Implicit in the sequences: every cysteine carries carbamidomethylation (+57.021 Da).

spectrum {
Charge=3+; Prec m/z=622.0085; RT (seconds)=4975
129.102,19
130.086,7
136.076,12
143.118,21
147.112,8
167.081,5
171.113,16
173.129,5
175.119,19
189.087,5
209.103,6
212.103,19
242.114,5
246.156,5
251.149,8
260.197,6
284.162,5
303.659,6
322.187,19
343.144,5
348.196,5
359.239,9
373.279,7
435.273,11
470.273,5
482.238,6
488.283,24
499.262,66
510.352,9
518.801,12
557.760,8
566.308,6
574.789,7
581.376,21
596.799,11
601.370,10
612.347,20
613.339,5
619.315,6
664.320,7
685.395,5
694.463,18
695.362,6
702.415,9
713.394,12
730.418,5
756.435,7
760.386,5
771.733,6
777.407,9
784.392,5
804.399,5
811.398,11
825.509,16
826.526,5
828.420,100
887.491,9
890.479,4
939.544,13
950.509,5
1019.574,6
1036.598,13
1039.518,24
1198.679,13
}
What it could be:
1. RINDLTDPNMLAHLLK: high, 99%
Modifications: none
Molecular formula: C81H138N24O24S
Theoretical neutral mass: 1863.0037 Da
Mass error: +0.0 ppm
Backbone bonds with an ion: 11 of 15
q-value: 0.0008
Protein match: Glyceraldehyde-3-phosphate dehydrogenase (gapC, Q8DVV3)
Protein positions: 31-46
Taxon: Streptococcus mutans
Specificity: one end was not made by the enzyme
Identified fragments:
m/z 129.102: y1-H2O
m/z 130.086: y1-NH3
m/z 147.112: y1
m/z 209.103: int(AH)
m/z 212.103: int(PN)
m/z 251.149: int(HL)
m/z 260.197: y2
m/z 322.187: int(LAH)
m/z 343.144: int(PNM)
m/z 348.196: b6-H2O++
m/z 373.279: y3
m/z 435.273: int(LAHL)
m/z 470.273: y8++
m/z 482.238: b4-NH3
m/z 499.262: b4
m/z 518.801: y9++
m/z 581.376: y5
m/z 612.347: b5
m/z 664.320: int(PNMLAH)
m/z 685.395: a6
m/z 694.463: y6
m/z 713.394: b6
m/z 811.398: b7-NH3
m/z 825.509: y7
m/z 828.420: b7
m/z 939.544: y8
m/z 1019.574: y9-NH3
m/z 1036.598: y9
m/z 1039.518: b9

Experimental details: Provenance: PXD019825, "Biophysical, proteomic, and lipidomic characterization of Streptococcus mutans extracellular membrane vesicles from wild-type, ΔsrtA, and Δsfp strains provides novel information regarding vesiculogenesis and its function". The material is from Streptococcus mutans serotype C. The digesting enzyme was trypsin. Note that the instrument was Q Exactive HF.